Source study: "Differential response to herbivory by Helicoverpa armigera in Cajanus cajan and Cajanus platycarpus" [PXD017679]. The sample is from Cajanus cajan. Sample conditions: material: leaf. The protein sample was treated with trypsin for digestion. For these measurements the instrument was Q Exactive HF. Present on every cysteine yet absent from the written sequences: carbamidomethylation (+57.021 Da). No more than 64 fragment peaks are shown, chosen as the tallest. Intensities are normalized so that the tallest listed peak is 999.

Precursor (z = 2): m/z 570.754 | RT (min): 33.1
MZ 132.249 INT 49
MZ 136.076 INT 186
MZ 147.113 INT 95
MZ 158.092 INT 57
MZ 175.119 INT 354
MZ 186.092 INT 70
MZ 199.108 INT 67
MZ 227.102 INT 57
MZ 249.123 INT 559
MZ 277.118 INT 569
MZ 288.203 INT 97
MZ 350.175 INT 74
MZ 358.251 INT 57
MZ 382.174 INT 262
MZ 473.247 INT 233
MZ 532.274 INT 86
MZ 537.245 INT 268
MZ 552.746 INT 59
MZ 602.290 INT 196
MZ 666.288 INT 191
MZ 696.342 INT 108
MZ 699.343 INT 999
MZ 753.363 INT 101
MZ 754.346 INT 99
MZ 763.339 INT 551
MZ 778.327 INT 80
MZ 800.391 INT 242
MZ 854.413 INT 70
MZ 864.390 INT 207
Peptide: FETPETM[Oxidation]NR (prob. 99%)
Modifications: oxidation on M7; Calculated mass: 1139.4917 Da; Intensity explained: 81%; Cleavages seen: 5 of 8; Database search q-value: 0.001; From protein: Lipoxygenase (KK1_021867, A0A151TMJ6); Location: 389-397; Precursor neutral mass: 1139.493 Da; Order not fixed by the main ion series: F1-E2, T6-N8
Annotated peaks: {"175.119": "y1", "537.245": "y4", "666.288": "y5", "763.339": "y6", "382.174": "y6 2+", "864.390": "y7", "277.118": "b2", "158.092": "y1-NH3", "473.247": "y4-CH4SO", "602.290": "y5-CH4SO", "699.343": "y6-CH4SO", "800.391": "y7-CH4SO", "249.123": "a2", "350.175": "a3", "199.108": "internal TP", "227.102": "internal PE"}